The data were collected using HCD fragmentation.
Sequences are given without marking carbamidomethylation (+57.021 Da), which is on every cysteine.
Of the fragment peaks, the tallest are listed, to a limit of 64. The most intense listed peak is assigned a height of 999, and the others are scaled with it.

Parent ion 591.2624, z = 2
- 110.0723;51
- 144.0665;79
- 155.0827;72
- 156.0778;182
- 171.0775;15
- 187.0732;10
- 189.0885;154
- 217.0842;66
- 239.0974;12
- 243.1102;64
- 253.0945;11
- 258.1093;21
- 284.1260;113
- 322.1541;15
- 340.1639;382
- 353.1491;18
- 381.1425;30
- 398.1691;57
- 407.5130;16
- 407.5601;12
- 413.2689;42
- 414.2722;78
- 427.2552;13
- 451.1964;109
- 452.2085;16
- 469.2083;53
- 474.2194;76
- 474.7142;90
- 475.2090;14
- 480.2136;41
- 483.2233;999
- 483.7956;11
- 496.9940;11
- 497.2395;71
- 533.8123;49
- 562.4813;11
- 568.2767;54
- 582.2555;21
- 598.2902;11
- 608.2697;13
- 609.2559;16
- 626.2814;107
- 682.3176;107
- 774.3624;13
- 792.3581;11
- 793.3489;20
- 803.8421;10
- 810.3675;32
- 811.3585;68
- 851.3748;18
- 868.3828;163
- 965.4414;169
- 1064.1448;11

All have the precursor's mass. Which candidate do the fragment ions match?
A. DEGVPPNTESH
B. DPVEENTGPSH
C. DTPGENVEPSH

C, i.e. DTPGENVEPSH.

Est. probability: 99%
Labelled peaks: {"y1": 156.0778, "y2": 243.1102, "y3": 340.1639, "y4": 469.2083, "y5": 568.2767, "y6": 682.3176, "y7": 811.3585, "y8": 868.3828, "y9": 965.4414, "y9++": 483.2233, "b2": 217.0842, "y3-H2O": 322.1541, "y4-H2O": 451.1964, "y7-H2O": 793.3489, "y9-H2O++": 474.2194, "y9-NH3++": 474.7142, "b4-H2O": 353.1491, "a2": 189.0885, "precursor-H2O++": 582.2555, "PG internal": 155.0827, "GE internal": 187.0732, "PGE internal": 284.1260, "PGEN internal": 398.1691, "PGENV internal": 497.2395, "PGENVE internal": 626.2814, "imm. H": 110.0723}